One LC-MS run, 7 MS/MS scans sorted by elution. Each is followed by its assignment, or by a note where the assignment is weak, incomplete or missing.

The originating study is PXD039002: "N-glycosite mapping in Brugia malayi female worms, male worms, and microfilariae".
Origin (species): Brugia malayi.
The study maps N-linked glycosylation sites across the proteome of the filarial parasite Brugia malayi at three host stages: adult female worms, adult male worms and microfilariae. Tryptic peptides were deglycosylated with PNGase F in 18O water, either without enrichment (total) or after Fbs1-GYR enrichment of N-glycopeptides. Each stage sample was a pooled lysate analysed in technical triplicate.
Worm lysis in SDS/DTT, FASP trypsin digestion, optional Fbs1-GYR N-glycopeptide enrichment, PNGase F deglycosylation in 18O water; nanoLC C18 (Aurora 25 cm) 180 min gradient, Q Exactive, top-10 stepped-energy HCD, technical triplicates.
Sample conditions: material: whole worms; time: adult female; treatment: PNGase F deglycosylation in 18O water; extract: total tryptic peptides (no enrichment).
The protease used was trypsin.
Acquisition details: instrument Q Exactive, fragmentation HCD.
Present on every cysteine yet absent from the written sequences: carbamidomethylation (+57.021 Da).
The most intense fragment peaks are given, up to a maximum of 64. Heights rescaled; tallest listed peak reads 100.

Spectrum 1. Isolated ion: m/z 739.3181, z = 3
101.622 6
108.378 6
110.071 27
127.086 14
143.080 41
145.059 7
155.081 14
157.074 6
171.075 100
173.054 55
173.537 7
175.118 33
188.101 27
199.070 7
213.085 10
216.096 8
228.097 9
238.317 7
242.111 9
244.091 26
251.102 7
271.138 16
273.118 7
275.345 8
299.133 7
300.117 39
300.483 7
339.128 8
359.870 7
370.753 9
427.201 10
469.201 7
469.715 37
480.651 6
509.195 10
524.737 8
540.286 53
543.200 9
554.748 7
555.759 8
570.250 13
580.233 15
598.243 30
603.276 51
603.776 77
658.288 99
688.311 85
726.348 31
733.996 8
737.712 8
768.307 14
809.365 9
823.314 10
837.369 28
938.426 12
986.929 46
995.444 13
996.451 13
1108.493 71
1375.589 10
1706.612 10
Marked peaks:
| m/z | ion |
|---|---|
| 175.118 | y1 |
| 427.201 | y3 |
| 540.286 | y4 |
| 726.348 | y6 |
| 938.426 | y8 |
| 469.715 | y8++ |
| 995.444 | y9 |
| 1108.493 | y10 |
| 554.748 | y10++ |
| 603.276 | y11++ |
| 688.311 | y13++ |
| 837.369 | y17++ |
| 986.929 | y20++ |
| 658.288 | y20+++ |
| 173.054 | b2 |
| 244.091 | b3 |
| 543.200 | b6 |
| 273.118 | y2-NH3 |
| 339.128 | b4-H2O |
| 823.314 | b10-H2O |
| 145.059 | a2 |
| 216.096 | a3 |
| 127.086 | internal GP-CO |
| 143.080 | internal P(ox)G-CO |
| 155.081 | internal GP |
| 171.075 | internal P(ox)G |
| 213.085 | internal PD |
| 228.097 | internal GP(ox)G |
| 242.111 | internal GAP(ox) |
| 299.133 | internal GAP(ox)G |
| 300.117 | internal P(ox)GE |
| 110.071 | immonium H |
| 996.451 | y9 iso1 |
Proposed sequence: DGAP(ox)GEGP(ox)GAP(ox)GPP(ox)GPDADLHDR
Match probability: 0.70
Alternative assignments: none close
Measured neutral mass: 2214.932 Da

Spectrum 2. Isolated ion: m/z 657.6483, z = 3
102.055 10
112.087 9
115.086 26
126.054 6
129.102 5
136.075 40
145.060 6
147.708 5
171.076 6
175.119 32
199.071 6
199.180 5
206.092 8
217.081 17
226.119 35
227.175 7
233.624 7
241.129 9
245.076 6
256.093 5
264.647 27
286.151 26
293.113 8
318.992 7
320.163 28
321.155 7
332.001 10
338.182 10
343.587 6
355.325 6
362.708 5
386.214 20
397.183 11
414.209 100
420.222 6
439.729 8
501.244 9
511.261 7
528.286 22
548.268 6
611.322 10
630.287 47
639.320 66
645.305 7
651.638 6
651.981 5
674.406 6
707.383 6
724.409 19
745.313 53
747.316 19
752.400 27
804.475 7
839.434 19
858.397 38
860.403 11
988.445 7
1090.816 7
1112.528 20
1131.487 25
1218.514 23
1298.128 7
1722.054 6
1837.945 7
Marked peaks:
| m/z | ion |
|---|---|
| 175.119 | y1 |
| 338.182 | y2 |
| 501.244 | y3 |
| 630.287 | y4 |
| 745.313 | y5 |
| 858.397 | y6 |
| 1131.487 | y9 |
| 1218.514 | y10 |
| 286.151 | b2 |
| 414.209 | b3 |
| 511.261 | b4 |
| 639.320 | b5 |
| 320.163 | b5++ |
| 752.400 | b6 |
| 839.434 | b7 |
| 420.222 | b7++ |
| 1112.528 | b10 |
| 321.155 | y2-NH3 |
| 397.183 | b3-NH3 |
| 439.729 | b8-H2O++ |
| 386.214 | a3 |
| 611.322 | a5 |
| 724.409 | a6 |
| 651.638 | precursor-NH3+++ |
| 145.060 | internal SG |
| 199.071 | internal SE-H2O |
| 217.081 | internal SE |
| 226.119 | internal QP |
| 245.076 | internal DE |
| 293.113 | internal EY |
| 102.055 | immonium E |
| 112.087 | immonium R-NH3 |
| 136.075 | immonium Y |
Proposed sequence: REQPQLSGSELDEYYR isolated at M+1
Match probability: 0.99
Alternative assignments: none close
Mods: none
Theoretical neutral mass: 1968.9177 Da
Backbone bonds with an ion: 12 of 15
Protein match: Thrombospondin type 1 domain containing protein (Bm7870, A0A4E9EZP8)
Protein positions: 995-1010
Protein's organism: Brugia malayi
Measured neutral mass: 1969.923 Da (M+1 peak)

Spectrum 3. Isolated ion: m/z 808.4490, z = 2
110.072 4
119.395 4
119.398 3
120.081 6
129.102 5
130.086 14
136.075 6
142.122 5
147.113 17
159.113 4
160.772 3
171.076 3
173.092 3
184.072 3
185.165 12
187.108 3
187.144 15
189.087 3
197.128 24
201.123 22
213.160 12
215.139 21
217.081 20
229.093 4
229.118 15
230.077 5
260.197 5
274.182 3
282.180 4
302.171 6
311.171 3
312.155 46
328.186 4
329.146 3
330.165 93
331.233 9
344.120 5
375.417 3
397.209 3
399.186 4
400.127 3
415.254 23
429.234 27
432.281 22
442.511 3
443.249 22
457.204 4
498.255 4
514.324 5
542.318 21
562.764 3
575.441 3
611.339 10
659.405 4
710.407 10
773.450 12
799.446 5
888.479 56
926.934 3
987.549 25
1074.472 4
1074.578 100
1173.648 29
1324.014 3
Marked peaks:
| m/z | ion |
|---|---|
| 147.113 | y1 |
| 260.197 | y2 |
| 331.233 | y3 |
| 432.281 | y4 |
| 659.405 | y6 |
| 773.450 | y7 |
| 888.479 | y8 |
| 987.549 | y9 |
| 1074.578 | y10 |
| 1173.648 | y11 |
| 215.139 | b2 |
| 330.165 | b3 |
| 443.249 | b4 |
| 542.318 | b5 |
| 129.102 | y1-H2O |
| 130.086 | y1-NH3 |
| 415.254 | y4-NH3 |
| 197.128 | b2-H2O |
| 312.155 | b3-H2O |
| 611.339 | b6-H2O |
| 710.407 | b7-H2O |
| 187.144 | a2 |
| 302.171 | a3 |
| 514.324 | a5 |
| 799.446 | precursor-H2O++ |
| 159.113 | internal VS-CO |
| 173.092 | internal TA |
| 185.165 | internal LV-CO |
| 187.108 | internal VS |
| 189.087 | internal TD-CO |
| 201.123 | internal DL-CO |
| 213.160 | internal LV |
| 217.081 | internal TD |
| 229.093 | internal NN |
| 229.118 | internal DL |
| 230.077 | internal N(deam)N |
| 328.186 | internal DLV |
| 329.146 | internal VN(deam)N |
| 344.120 | internal N(deam)NN |
| 429.234 | internal TDLV |
| 457.204 | internal N(deam)NNL |
Proposed sequence: ITDLVSVN(deam)NNLTAIK
Match probability: 0.95
Alternative assignments: none close
Mods: deamidation on N8
Theoretical neutral mass: 1614.8829 Da
Backbone bonds with an ion: 12 of 14
Measured neutral mass: 1614.883 Da

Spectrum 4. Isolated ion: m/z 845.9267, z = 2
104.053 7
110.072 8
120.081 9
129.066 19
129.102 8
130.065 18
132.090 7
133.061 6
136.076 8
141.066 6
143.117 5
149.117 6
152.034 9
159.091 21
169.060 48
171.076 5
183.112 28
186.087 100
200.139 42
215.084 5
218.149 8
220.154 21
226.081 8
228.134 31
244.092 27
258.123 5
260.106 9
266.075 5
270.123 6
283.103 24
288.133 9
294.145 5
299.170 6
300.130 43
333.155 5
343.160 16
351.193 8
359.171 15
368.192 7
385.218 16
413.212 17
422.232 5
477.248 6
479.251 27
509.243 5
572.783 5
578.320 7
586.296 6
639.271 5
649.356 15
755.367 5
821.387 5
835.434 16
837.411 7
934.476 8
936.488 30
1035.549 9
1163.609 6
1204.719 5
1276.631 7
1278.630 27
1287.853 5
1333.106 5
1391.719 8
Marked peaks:
| m/z | ion |
|---|---|
| 218.149 | y2 |
| 477.248 | y5 |
| 934.476 | y9 |
| 1276.631 | y12 |
| 186.087 | b2 |
| 300.130 | b3 |
| 413.212 | b4 |
| 755.367 | b7 |
| 129.102 | y1-H2O |
| 200.139 | y2-H2O |
| 169.060 | b2-NH3 |
| 283.103 | b3-NH3 |
| 639.271 | b6-NH3 |
| 385.218 | a4 |
| 228.134 | internal AVG |
| 260.106 | internal GAM |
| 299.170 | internal AVGA |
| 343.160 | internal NID |
| 359.171 | internal TWA |
| 104.053 | immonium M |
| 159.091 | immonium W |
Proposed sequence: GQNIDQVTWAVGAMAK isolated at M+2
Match probability: 0.80
Alternative assignments: none close
Measured neutral mass: 1689.839 Da (M+2 peak)

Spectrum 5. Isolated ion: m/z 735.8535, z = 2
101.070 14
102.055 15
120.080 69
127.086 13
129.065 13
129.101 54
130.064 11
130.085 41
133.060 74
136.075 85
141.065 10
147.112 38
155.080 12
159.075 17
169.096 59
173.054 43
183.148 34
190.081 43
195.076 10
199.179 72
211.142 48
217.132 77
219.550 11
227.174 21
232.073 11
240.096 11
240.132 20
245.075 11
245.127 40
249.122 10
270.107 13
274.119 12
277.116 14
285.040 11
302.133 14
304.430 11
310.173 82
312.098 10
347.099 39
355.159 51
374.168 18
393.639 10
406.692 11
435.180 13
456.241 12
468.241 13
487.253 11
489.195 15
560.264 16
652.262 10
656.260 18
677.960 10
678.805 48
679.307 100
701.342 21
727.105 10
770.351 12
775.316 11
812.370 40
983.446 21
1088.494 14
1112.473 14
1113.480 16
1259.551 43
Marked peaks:
| m/z | ion |
|---|---|
| 147.112 | y1 |
| 310.173 | y2 |
| 656.260 | y5 |
| 983.446 | y8 |
| 1112.473 | y9 |
| 1259.551 | y10 |
| 678.805 | y11++ |
| 211.142 | b2 |
| 487.253 | b4 |
| 701.342 | b6 |
| 129.101 | y1-H2O |
| 130.085 | y1-NH3 |
| 183.148 | a2 |
| 347.099 | internal CAD |
| 374.168 | internal PFE |
| 489.195 | internal PFED |
| 102.055 | immonium E |
| 120.080 | immonium F |
| 136.075 | immonium Y |
| 679.307 | y11++ iso1 |
| 1113.480 | y9 iso1 |
Proposed sequence: IPFEDVICADYK isolated at M+1
Match probability: 0.99
Alternative assignments: none close
Mods: only the fixed ones
Theoretical neutral mass: 1468.6908 Da
Backbone bonds with an ion: 8 of 11
Protein match: Bm13793 (Bm13793, A0A0H5S100)
Protein positions: 460-471
Protein's organism: Brugia malayi
Measured neutral mass: 1469.692 Da (M+1 peak)

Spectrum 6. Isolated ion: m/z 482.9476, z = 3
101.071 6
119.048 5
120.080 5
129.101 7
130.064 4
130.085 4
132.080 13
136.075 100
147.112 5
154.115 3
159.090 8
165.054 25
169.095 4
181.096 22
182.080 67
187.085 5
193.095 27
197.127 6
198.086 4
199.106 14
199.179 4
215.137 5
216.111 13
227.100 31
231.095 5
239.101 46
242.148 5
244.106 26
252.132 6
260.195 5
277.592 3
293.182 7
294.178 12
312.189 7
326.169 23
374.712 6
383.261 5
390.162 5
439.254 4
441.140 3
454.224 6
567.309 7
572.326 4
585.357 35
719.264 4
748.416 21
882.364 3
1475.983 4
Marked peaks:
| m/z | ion |
|---|---|
| 147.112 | y1 |
| 260.195 | y2 |
| 585.357 | y5 |
| 293.182 | y5++ |
| 748.416 | y6 |
| 374.712 | y6++ |
| 242.148 | b3 |
| 129.101 | y1-H2O |
| 130.085 | y1-NH3 |
| 454.224 | b5-H2O |
| 567.309 | b6-H2O |
| 101.071 | a2 |
| 326.169 | internal PEV |
| 390.162 | internal YPE |
| 439.254 | internal PEVI |
| 136.075 | immonium Y |
Proposed sequence: GAITELIYPEVIK isolated at M+1
Match probability: 0.90
Alternative assignments: none close
Mods: none
Theoretical neutral mass: 1444.8177 Da
Backbone bonds with an ion: 5 of 12
Protein match: Serine/threonine protein phosphatase 2A regulatory subunit (Bma-pptr-1, A0A7I4KMN3)
Protein positions: 129-141
Protein's organism: Brugia malayi
Measured neutral mass: 1445.821 Da (M+1 peak)

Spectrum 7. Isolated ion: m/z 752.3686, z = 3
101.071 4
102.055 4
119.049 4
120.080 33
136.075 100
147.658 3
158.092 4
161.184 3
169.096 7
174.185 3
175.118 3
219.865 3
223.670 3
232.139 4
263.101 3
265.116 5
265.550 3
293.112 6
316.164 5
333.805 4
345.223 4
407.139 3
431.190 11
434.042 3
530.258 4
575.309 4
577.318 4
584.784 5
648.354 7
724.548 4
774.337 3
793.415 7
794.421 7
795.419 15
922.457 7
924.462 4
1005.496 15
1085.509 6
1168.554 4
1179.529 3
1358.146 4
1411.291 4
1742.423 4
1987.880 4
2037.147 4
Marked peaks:
| m/z | ion |
|---|---|
| 175.118 | y1 |
| 232.139 | y2 |
| 345.223 | y3 |
| 575.309 | y5 |
| 793.415 | y7 |
| 922.457 | y8 |
| 1085.509 | y9 |
| 316.164 | b3 |
| 1005.496 | b9 |
| 1168.554 | b10 |
| 158.092 | y1-NH3 |
| 169.096 | internal PA |
| 263.101 | internal FD |
| 265.116 | internal YE-CO |
| 293.112 | internal YE |
| 431.190 | internal PAFD |
| 530.258 | internal PAFDV |
| 101.071 | immonium Q |
| 102.055 | immonium E |
| 120.080 | immonium F |
| 136.075 | immonium Y |
| 794.421 | y7 iso1 |
| 795.419 | y7 iso2 |
Proposed sequence: FPAFDVSQLYYEFATELGR isolated at M+2
Match probability: 0.99
Alternative assignments: none close
Mods: none
Theoretical neutral mass: 2252.0790 Da
Backbone bonds with an ion: 9 of 18
Protein match: proteasome endopeptidase complex (bma-pbs-5, A0A0H5S712)
Protein positions: 249-267
Protein's organism: Brugia malayi
Measured neutral mass: 2254.084 Da (M+2 peak)